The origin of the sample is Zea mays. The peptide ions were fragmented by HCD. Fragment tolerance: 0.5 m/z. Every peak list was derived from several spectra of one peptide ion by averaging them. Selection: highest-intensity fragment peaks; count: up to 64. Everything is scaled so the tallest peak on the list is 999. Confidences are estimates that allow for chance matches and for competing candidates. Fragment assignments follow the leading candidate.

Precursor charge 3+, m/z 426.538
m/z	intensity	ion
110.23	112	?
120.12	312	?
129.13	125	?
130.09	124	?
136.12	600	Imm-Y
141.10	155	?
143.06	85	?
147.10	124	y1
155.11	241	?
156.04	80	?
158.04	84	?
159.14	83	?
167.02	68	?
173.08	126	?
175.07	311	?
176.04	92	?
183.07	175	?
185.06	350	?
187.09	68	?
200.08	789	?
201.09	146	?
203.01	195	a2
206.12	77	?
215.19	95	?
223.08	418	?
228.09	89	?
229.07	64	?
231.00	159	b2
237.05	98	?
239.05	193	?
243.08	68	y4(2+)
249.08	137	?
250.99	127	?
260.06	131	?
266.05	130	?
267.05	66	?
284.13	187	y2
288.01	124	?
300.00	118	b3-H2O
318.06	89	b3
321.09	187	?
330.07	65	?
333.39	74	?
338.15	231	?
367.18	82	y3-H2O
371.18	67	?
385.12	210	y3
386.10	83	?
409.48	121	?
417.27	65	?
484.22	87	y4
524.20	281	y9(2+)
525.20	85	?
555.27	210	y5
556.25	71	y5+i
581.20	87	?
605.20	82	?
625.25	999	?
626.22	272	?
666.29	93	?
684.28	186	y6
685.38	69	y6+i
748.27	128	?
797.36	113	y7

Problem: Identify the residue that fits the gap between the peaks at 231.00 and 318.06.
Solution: The gap is 87.06, which matches serine (S), residue mass 87.03.

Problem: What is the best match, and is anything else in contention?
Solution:
#1 DDSYLEAVTHK: 99%

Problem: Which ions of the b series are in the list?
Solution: b2 and b3.

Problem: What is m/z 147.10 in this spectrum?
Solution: The m/z 147.10 peak is y1, meaning the last residue (K), charge 1+.

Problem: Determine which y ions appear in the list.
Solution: y1, y2, y3, y4, y5, y6, y7 and y9.